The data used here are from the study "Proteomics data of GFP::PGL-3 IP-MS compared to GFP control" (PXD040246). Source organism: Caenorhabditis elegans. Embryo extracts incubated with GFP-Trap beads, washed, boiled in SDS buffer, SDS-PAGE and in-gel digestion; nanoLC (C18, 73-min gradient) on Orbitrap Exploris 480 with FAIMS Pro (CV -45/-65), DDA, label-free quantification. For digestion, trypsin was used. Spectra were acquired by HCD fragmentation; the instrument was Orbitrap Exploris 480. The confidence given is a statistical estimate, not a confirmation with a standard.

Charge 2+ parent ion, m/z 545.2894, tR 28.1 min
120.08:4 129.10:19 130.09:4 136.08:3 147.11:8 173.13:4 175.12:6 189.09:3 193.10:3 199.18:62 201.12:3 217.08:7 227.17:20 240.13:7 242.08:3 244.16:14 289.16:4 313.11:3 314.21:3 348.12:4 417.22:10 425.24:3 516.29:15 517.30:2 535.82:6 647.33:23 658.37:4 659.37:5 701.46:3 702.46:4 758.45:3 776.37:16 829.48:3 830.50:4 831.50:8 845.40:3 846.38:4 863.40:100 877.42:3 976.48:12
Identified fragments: y_1 = 175.12, y_2 = 289.16, y_3 = 417.22, y_4 = 516.29, y_5 = 647.33, y_6 = 776.37, y_7 = 863.40, y_8 = 976.48, b_2 = 227.17, b_3 = 314.21, y_7-NH3 = 846.38, b_4-H2O = 425.24, a_2 = 199.18, int(LS-CO) = 173.13, int(SE-CO) = 189.09, int(LS) = 201.12, int(SE) = 217.08, int(SEM) = 348.12
Ranked matches: {"LLSEMVQNR": 0.99}
Formula: C45H80N14O15S; Monoisotopic mass: 1088.5648 Da; Mass error: -0.5 ppm; Matched intensity: 72%; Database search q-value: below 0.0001; Source protein: Exportin-7 (xpo-7, Q18476); Residues: 780-788; Taxon: Caenorhabditis elegans; Measured neutral mass: 1088.564 Da; Order not fixed by the main ion series: none